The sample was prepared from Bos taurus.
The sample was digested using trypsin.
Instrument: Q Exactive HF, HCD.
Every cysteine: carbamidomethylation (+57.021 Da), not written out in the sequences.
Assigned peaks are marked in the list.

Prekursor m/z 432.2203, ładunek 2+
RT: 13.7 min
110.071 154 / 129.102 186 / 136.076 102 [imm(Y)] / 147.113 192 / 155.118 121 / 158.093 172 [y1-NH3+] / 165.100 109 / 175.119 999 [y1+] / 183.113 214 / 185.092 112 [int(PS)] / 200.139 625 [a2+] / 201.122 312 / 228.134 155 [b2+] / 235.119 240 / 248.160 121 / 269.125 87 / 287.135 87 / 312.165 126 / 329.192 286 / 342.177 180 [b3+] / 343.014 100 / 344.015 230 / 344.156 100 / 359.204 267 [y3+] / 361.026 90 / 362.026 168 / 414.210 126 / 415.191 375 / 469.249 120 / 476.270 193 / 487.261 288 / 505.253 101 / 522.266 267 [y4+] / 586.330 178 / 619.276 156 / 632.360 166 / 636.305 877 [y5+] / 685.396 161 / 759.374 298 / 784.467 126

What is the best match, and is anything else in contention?
NLNYPSR (high)

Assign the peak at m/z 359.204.
The ion y3+ accounts for m/z 359.204: the last 3 residues (PSR), charge 1+.

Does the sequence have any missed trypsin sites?
None.